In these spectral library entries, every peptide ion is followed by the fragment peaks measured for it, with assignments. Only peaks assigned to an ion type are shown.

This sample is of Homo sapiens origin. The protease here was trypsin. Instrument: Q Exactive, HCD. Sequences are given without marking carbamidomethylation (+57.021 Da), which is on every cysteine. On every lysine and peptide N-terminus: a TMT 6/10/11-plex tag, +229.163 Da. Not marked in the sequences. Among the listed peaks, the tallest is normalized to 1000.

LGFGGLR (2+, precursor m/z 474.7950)
Masse 230.170 Int. 1000 (whole tag)
Masse 175.119 Int. 740 (y1)
Masse 661.386 Int. 715 (b5)
Masse 604.365 Int. 296 (b4)
Masse 606.336 Int. 287 (y6)
Masse 158.092 Int. 240 (y1-NH3)
Masse 315.259 Int. 230 (a1)
Masse 343.254 Int. 228 (b1)
Masse 120.081 Int. 226 (Imm-F)
Masse 400.276 Int. 193 (b2)
Masse 633.392 Int. 175 (a5)
Masse 547.345 Int. 161 (b3)
Masse 519.348 Int. 122 (a3)
Masse 385.220 Int. 118 (y4-NH3)
Masse 589.309 Int. 97 (y6-NH3)
Masse 271.176 Int. 87 (y2-NH3)
Masse 328.198 Int. 72 (y3-NH3)
Masse 402.245 Int. 59 (y4)
Masse 549.313 Int. 34 (y5)
Masse 319.140 Int. 33 (int(GFGG))
Masse 262.118 Int. 31 (int(GFG))
Masse 157.108 Int. 26 (y1-H2O)
Masse 465.789 Int. 20 (p-H2O 2+)
Masse 288.202 Int. 19 (y2)
Masse 228.134 Int. 15 (int(GGL))
Masse 532.283 Int. 14 (y5-NH3)
Match probability: 98%